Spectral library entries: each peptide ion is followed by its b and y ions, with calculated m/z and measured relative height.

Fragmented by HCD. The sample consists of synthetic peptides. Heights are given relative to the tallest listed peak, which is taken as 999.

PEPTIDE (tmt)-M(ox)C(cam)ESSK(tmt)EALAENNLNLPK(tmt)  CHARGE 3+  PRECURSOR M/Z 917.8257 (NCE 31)
376.276 80 y1
377.206 40 b1
473.328 999 y2
586.413 160 y3
599.304 20 b6^2
663.825 70 b7^2
666.279 30 b3
699.344 90 b8^2
700.456 250 y4
755.886 160 b9^2
791.404 120 b10^2
813.540 100 y5
855.926 140 b11^2
927.582 80 y6
969.969 160 b13^2
1000.083 20 y14^2
1026.511 120 b14^2
1041.625 110 y7
1043.599 50 y15^2
1083.532 180 b15^2
1140.074 170 b16^2
1170.668 90 y8
1188.136 30 y17^2
1241.705 90 y9
1425.826 20 y11

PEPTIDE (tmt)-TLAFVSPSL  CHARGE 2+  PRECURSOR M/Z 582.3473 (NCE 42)
132.102 40 y1
219.134 200 y2
316.187 320 y3
331.218 240 b1
403.219 40 y4
444.302 370 b2
515.339 999 b3
662.407 879 b4
761.476 230 b5
848.508 90 b6

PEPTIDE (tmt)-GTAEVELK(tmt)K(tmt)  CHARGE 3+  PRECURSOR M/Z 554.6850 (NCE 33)
287.192 140 b1
367.270 110 y2^2
376.276 559 y1
388.239 110 b2
423.812 999 y3^2
459.276 60 b3
488.334 240 y4^2
537.868 869 y5^2
588.319 430 b4
602.389 110 y6^2
637.908 250 y7^2
643.890 310 b8^2
687.387 190 b5
688.432 160 y8^2
733.534 80 y2
816.430 330 b6

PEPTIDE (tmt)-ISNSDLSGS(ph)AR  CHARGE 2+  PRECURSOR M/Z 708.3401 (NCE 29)
175.119 390 y1
246.156 669 y2
343.254 529 b1
430.286 140 b2
544.329 60 b3
631.361 90 b4
670.292 80 y6
746.388 999 b5
859.472 140 b6
946.504 120 b7

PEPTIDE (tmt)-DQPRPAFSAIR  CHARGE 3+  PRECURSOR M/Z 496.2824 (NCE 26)
175.119 300 y1
345.197 559 b1
363.708 390 b4^2
381.219 70 y7^2
446.272 40 y4
473.256 230 b2
507.796 60 y9^2
521.288 20 b7^2
564.804 60 b8^2
571.825 999 y10^2
593.341 60 y5
600.322 440 b9^2
656.864 440 b10^2
664.378 30 y6
761.430 360 y7
1199.637 20 b9

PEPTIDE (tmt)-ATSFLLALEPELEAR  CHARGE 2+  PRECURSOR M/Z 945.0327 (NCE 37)
175.119 420 y1
246.156 699 y2
301.207 529 b1
375.199 50 y3
402.255 310 b2
488.283 360 y4
489.287 490 b3
617.325 20 y5
636.355 649 b4
714.378 999 y6
749.440 789 b5
843.421 140 y7
862.524 519 b6
933.561 519 b7
956.505 170 y8
1027.542 310 y9
1046.645 190 b8
1140.626 260 y10
1175.687 230 b9
1253.710 150 y11
1400.778 90 y12
1401.783 90 b11
1487.810 100 y13
1588.858 120 y14
1643.909 10 b13

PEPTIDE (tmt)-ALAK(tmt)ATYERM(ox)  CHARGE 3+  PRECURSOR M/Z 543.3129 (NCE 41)
166.053 193 y1
301.207 500 b1
322.154 79 y2
414.291 284 b2
421.797 431 b4^2
457.315 545 b5^2
485.328 204 b3
507.839 999 b6^2
589.371 500 b7^2
607.824 23 y8^2
653.892 885 b8^2

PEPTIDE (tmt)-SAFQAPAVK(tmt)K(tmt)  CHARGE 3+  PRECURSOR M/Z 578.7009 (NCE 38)
317.202 320 b1
367.270 80 y2^2
376.276 400 y1
388.239 360 b2
416.805 160 y3^2
500.850 999 y5^2
535.308 400 b3
536.368 320 y6^2
600.397 200 y7^2
663.366 599 b4
673.932 200 y8^2
679.913 160 b9^2
709.450 200 y9^2
733.534 200 y2
734.403 559 b5
832.602 80 y3
902.493 80 b7
903.639 80 y4
1000.692 400 y5
1071.729 80 y6